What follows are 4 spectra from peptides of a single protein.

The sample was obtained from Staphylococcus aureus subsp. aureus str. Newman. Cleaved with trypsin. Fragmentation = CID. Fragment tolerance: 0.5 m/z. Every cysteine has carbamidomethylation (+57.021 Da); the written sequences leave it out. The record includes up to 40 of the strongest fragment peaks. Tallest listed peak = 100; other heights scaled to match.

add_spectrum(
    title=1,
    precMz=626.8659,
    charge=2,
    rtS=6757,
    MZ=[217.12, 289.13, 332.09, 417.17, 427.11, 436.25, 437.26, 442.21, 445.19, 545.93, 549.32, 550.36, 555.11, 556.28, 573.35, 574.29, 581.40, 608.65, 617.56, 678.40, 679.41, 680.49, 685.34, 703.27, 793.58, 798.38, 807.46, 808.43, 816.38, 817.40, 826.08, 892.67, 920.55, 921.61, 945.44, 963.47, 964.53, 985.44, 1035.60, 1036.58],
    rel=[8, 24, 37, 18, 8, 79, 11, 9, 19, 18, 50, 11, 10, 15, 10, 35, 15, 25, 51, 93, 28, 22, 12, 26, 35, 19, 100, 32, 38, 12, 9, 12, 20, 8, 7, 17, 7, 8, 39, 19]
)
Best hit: SGSEVLVEALLK(+8) 99%
Interpreted peaks: b_5-H2O+ (442.21), y_10++ or b_6-H2O+ (555.11), b_6+ (573.35), y_5+ (581.40), precursor-H2O++ (617.56), y_7+ (793.58), y_8+ (892.67), b_10+ (985.44)

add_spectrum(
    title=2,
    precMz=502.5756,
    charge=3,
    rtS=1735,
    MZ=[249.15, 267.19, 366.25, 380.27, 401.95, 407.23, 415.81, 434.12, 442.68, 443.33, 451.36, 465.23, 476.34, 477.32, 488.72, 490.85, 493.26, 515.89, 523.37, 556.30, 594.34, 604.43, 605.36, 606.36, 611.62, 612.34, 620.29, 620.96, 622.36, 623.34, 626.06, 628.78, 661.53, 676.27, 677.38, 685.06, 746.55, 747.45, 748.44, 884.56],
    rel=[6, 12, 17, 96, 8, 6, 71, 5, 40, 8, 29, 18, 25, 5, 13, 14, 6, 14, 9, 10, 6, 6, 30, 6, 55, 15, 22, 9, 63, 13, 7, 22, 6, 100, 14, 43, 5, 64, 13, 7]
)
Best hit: HEQGAVHAAEGYAR(+10) 99%
Interpreted peaks: b_2-H2O+ (249.15), b_2+ (267.19), b_7++ (380.27), b_8++ (415.81), y_8++ (442.68), b_9++ (451.36), y_4+ (476.34), y_4+ isotope (477.32), b_10++ (515.89), b_5+ (523.37), y_11++ (556.30), a_6+ (594.34), b_6-H2O+ (604.43), y_5+ (605.36), y_5+ isotope (606.36), y_12++ (620.29), b_6+ (622.36), b_6+ isotope (623.34), b_12++ (626.06), b_13++ (661.53), y_6+ (676.27), y_6+ isotope (677.38), y_13++ (685.06), y_7+ (747.45), y_7+ isotope (748.44), y_8+ (884.56)

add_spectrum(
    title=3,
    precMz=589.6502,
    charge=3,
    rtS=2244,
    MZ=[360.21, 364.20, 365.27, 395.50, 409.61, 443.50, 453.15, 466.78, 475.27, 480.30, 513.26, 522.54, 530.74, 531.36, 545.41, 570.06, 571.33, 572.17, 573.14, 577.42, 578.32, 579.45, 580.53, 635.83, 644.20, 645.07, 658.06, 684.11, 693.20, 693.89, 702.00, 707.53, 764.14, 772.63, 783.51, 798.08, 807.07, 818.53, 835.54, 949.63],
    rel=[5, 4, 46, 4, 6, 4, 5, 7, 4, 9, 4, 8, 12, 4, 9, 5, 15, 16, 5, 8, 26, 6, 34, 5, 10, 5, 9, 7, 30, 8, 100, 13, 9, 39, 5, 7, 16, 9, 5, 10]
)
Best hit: SK(+8)TQHEVNQNIDPLK(+8) 99%
Interpreted peaks: y_3+ (365.27), y_8++ (475.27), y_4+ (480.30), b_9++ (530.74), y_10-H2O++ (580.53), y_11++ (658.06), b_12-H2O++ (693.20), b_12++ (702.00), y_6+ (707.53), y_13++ (772.63), b_14-H2O++ (798.08), b_14++ (807.07), b_7+ (818.53), y_7+ (835.54), y_8+ (949.63)

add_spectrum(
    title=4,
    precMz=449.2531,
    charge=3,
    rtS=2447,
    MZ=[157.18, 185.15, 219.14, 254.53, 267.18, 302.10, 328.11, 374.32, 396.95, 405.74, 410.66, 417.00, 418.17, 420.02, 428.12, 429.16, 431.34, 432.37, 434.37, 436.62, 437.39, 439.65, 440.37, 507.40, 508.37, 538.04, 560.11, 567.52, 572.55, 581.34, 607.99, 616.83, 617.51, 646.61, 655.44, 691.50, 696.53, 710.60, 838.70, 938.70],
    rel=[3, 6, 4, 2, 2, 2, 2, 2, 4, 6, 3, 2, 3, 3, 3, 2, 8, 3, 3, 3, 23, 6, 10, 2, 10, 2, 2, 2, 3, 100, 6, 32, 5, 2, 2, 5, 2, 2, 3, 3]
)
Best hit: LASK(+8)PDAFAPNAK(+8) 99%
Interpreted peaks: a_2+ (157.18), b_2+ (185.15), b_8++ (420.02), y_4+ (437.39), y_5+ (508.37), y_11-H2O++ (572.55), y_11++ (581.34), y_12-H2O++ (607.99), y_12++ (616.83), y_6+ (655.44), b_7+ (691.50), b_8+ (838.70), y_9+ (938.70)

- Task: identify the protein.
  Acetolactate synthase (ilvB, A0A0H3K9N7).

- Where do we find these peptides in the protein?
  SKTQHEVNQNIDPLK (2-16), SGSEVLVEALLK (36-47), HEQGAVHAAEGYAR (80-93), LASKPDAFAPNAK (315-327).

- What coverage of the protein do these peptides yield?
  Residues covered: 54; residues in the protein: 589; coverage: 9%.